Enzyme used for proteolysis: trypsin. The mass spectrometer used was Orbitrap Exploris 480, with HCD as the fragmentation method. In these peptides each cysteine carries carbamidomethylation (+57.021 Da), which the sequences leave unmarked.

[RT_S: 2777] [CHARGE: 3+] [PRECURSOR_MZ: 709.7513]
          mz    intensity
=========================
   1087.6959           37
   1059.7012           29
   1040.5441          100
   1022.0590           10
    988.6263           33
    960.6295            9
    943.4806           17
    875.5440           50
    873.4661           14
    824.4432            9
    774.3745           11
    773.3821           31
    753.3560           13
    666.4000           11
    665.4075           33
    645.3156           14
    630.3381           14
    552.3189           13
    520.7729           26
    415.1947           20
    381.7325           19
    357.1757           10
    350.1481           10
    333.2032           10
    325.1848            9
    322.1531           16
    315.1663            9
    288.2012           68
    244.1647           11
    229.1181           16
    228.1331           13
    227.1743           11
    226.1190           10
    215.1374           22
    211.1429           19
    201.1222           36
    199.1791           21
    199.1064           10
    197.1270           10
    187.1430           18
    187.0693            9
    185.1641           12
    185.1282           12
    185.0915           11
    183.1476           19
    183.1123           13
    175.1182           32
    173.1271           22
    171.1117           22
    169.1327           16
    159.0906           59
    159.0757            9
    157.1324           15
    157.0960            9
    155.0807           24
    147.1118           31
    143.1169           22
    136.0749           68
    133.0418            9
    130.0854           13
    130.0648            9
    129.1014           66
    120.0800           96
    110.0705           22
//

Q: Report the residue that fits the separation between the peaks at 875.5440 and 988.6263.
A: It works out to 113.0823, which fits leucine or isoleucine (L/I) (residue mass 113.0841).

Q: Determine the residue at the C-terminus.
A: That is arginine (R).

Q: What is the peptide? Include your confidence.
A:
  RIAPNLPLLVPGIGAQGGDIR	99%

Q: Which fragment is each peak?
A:
y1	175.1182
int(GIG)	228.1331
y2	288.2012
int(PNL)	325.1848
b6^2	333.2032
b7^2	381.7325
y11^2	520.7729
b5	552.3189
y6	645.3156
b6	665.4075
y8	773.3821
b8	875.5440
y10	943.4806
a9	960.6295
b9	988.6263
y11	1040.5441
a10	1059.7012
b10	1087.6959

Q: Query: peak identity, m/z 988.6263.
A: Identity of m/z 988.6263: b9 - the first 9 residues (RIAPNLPLL), charge 1+.

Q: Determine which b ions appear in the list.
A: b5, b6, b7, b8, b9 and b10.

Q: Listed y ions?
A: y1, y2, y6, y8, y10 and y11.

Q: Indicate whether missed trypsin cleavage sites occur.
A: 1 missed, following R1.